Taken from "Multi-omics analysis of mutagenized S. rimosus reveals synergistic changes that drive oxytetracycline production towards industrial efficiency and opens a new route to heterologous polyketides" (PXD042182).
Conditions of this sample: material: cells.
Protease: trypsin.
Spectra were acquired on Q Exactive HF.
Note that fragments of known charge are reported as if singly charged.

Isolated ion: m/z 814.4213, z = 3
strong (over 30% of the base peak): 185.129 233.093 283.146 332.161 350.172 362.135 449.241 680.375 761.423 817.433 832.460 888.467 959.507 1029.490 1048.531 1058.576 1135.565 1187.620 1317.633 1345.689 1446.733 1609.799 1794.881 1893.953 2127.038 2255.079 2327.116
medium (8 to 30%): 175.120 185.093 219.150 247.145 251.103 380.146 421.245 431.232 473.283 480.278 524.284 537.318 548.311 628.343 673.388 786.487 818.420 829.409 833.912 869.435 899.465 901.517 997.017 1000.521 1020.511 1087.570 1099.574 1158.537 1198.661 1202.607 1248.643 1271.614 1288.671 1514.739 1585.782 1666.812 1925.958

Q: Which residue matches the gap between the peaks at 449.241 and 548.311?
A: The spacing comes out at 99.070. That corresponds to valine (V), residue mass 99.068.

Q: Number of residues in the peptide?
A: 24 amino acid residues.

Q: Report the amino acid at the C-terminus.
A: Arginine (R).

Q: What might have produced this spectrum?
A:
- TTFVVVGAGYTGTEVAAHGVTFTR, probability 0.99

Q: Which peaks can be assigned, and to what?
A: 175.120 (y1), 524.284 (y4), 680.375 (y6), 817.433 (y7), 888.467 (y8), 959.507 (y9), 1058.576 (y10), 1187.620 (y11), 1288.671 (y12), 1345.689 (y13), 1446.733 (y14), 1609.799 (y15), 1666.812 (y16), 833.912 (y16++), 869.435 (y17++), 1794.881 (y18), 1893.953 (y19), 997.017 (y20++), 350.172 (b3), 449.241 (b4), 548.311 (b5), 832.460 (b9), 185.093 (b2-H2O), 332.161 (b3-H2O), 431.232 (b4-H2O), 421.245 (a4), 219.150 (internal-FV-CO), 247.145 (internal-FV)